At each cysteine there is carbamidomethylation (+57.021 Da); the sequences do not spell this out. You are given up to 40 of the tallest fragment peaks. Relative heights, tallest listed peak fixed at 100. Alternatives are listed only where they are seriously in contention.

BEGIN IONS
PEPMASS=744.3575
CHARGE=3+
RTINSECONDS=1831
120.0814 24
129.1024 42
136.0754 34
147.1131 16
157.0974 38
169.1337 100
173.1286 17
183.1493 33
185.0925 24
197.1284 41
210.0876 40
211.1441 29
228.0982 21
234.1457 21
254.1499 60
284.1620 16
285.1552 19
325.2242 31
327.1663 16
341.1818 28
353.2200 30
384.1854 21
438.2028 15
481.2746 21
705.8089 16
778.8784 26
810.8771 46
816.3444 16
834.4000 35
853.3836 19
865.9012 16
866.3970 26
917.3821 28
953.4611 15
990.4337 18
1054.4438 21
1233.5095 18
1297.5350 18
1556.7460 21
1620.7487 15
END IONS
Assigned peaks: {"120.08": "imm. F", "129.10": "y1-H2O+", "147.11": "y1+", "210.09": "b2-H2O+", "228.10": "b2+", "234.15": "y2+", "254.15": "int(PVG)", "285.16": "int(GVQ)", "327.17": "b3+", "353.22": "int(PVGV)", "384.19": "b4+", "438.20": "y4+", "481.27": "int(PVGVQ)", "705.81": "y12++", "778.88": "y14-CH4SO++", "810.88": "y14++", "816.34": "y7+", "853.38": "y8-CH4SO+", "865.90": "y15-H2O++", "866.40": "y15-NH3++", "917.38": "y8+", "1054.44": "y9+", "1297.54": "y11+", "1556.75": "y14-CH4SO+", "1620.75": "y14+"}
Peptide call: [Carbamyl]-SPVGVQPILNEHTFCAGM[Oxidation]SK
Confidence in the match: 0.90
Calculated monoisotopic mass: 2230.0511 Da
Bonds covered: 12 of 19
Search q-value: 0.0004
Taxon: Homo sapiens

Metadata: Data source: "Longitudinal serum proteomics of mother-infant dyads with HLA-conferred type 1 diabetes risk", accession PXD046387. Organism(s): Homo sapiens. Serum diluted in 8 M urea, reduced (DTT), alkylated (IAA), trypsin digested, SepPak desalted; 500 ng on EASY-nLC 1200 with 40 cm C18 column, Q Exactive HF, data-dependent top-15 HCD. Sample conditions: material: serum; clinical group: HLA-conferred type 1 diabetes risk. Proteins were subjected to digestion with trypsin. Which instrument and fragmentation? Q Exactive HF and HCD.